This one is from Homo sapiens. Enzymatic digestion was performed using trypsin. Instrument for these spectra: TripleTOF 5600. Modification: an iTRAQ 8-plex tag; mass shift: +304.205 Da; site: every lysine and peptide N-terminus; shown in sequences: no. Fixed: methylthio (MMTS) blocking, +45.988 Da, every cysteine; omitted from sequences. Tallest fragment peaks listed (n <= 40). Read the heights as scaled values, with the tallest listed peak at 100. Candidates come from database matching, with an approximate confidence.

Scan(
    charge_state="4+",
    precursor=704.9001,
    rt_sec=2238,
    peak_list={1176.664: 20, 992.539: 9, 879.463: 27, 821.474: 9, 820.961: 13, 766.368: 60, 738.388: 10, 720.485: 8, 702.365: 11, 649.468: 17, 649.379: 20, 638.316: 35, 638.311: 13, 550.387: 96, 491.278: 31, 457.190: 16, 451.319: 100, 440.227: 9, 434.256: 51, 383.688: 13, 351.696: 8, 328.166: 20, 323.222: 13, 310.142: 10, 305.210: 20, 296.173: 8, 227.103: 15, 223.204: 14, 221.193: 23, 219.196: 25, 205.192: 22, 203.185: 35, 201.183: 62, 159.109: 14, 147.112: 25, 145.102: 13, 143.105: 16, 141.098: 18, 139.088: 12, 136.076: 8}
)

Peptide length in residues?
The peptide has 17 residues.

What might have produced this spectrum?
  EGM[Oxidation]QLISEKPETEAVVK (high, 99%)

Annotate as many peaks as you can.
451.319: y1 | 550.387: y2 | 720.485: y4 | 1176.664: y8 | 434.256: b1 | 491.278: b2 | 638.311: b3 | 766.368: b4 | 879.463: b5 | 992.539: b6 | 820.961: b9++ | 227.103: int(PE) | 457.190: int(PETE) | 649.379: int(SEK) | 305.210: whole tag